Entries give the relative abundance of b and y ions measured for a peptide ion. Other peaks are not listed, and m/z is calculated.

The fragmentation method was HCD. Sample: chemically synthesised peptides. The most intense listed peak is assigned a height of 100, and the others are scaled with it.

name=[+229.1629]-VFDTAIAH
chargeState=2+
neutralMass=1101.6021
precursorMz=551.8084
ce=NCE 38
m/z          Abund        ion
======================================
156.077      100          y1+
227.114      38           y2+
329.239      16           b1+
340.198      3            y3+
476.307      4            b2+
591.334      26           b3+
692.382      32           b4+
763.419      72           b5+
876.503      26           b6+
947.540      21           b7+

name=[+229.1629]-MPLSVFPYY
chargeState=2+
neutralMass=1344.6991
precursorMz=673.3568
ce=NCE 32
m/z          Abund        ion
======================================
182.081      4            y1+
345.145      19           y2+
361.211      17           b1+
442.197      36           y3+
571.348      5            b3+
589.266      5            y4+
658.380      34           b4+
757.448      91           b5+
904.516      100          b6+
1164.632     2            b8+

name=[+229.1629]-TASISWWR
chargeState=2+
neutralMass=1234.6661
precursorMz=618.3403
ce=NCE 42
m/z          Abund        ion
======================================
175.119      100          y1+
331.218      32           b1+
361.198      16           y2+
402.255      28           b2+
489.287      73           b3+
547.278      8            y3+
602.371      40           b4+
634.310      8            y4+
689.403      65           b5+
747.394      5            y5+
834.426      6            y6+
875.482      5            b6+
905.463      8            y7+

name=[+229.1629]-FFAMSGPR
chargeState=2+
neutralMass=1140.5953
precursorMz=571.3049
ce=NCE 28
m/z          Abund        ion
======================================
175.119      47           y1+
272.172      9            y2+
329.193      15           y3+
377.239      86           b1+
416.225      7            y4+
524.307      43           b2+
547.266      18           y5+
595.344      60           b3+
618.303      33           y6+
726.385      56           b4+
765.371      83           y7+
813.417      63           b5+
870.438      100          b6+

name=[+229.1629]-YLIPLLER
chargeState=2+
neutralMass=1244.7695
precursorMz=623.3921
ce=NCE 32
m/z          Abund        ion
======================================
175.119      48           y1+
304.162      2            y2+
393.234      24           b1+
417.246      2            y3+
506.318      36           b2+
619.402      100          b3+
627.382      41           y5+
716.454      3            b4+
740.466      18           y6+
829.539      34           b5+
853.551      32           y7+
942.623      14           b6+
1071.665     19           b7+

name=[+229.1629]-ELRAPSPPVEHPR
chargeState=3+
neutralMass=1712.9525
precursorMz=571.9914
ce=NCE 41
m/z          Abund        ion
======================================
175.119      100          y1+
272.172      58           y2+
314.703      75           b3++
350.221      6            b4++
359.213      49           b1+
367.701      23           y6++
398.748      6            b5++
409.231      55           y3+
416.227      33           y7++
442.264      39           b6++
472.297      29           b2+
490.790      13           b7++
538.273      23           y4+
539.316      35           b8++
588.851      35           b9++
628.398      10           b3+
637.342      17           y5+
653.372      76           b10++
678.381      38           y12++
721.901      15           b11++
734.394      96           y6+
831.447      70           y7+
918.479      14           y8+
1015.532     50           y9+
1086.569     17           y10+
1305.736     22           b10+

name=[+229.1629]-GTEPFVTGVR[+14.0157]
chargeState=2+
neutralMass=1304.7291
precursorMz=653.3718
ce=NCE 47
m/z          Abund        ion
======================================
189.135      71           y1+
287.192      21           b1+
288.203      4            y2+
345.224      7            y3+
388.239      26           b2+
446.272      7            y4+
517.282      100          b3+
545.341      4            y5+
614.335      23           b4+
692.409      2            y6+
761.403      44           b5+
789.462      21           y7+
860.472      5            b6+
918.504      2            y8+
961.519      2            b7+
1018.541     3            b8+

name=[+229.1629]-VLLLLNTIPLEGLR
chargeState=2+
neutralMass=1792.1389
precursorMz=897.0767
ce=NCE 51
m/z          Abund        ion
======================================
175.119      39           y1+
288.203      5            y2+
329.239      100          b1+
345.224      22           y3+
442.323      77           b2+
474.267      3            y4+
555.407      52           b3+
587.351      1            y5+
668.491      26           b4+
684.404      9            y6+
781.575      6            b5+
797.488      2            y7+
895.618      3            b6+
898.536      1            y8+

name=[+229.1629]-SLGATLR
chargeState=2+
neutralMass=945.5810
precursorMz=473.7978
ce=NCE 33
m/z          Abund        ion
======================================
175.119      100          y1+
288.203      9            y2+
317.202      15           b1+
430.286      8            b2+
487.308      15           b3+
517.309      9            y5+
558.345      29           b4+
630.393      10           y6+
659.393      70           b5+
772.477      18           b6+

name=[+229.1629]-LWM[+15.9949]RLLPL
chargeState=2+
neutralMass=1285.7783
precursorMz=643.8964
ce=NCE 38
m/z          Abund        ion
======================================
132.102      2            y1+
229.155      100          y2+
342.239      5            y3+
343.254      42           b1+
416.739      12           b4++
473.281      6            b5++
529.334      17           b2+
529.823      6            b6++
611.424      5            y5+
758.459      2            y6+
944.539      3            y7+
945.554      3            b5+
1058.638     4            b6+

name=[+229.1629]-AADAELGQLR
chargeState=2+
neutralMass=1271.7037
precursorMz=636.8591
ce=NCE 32
m/z          Abund        ion
======================================
175.119      100          y1+
288.203      8            y2+
301.207      18           b1+
372.244      13           b2+
487.271      52           b3+
558.308      11           b4+
586.367      21           y5+
687.351      58           b5+
715.410      9            y6+
786.447      80           y7+
800.435      67           b6+
857.457      27           b7+
901.474      15           y8+
972.511      32           y9+
985.515      32           b8+
1098.599     36           b9+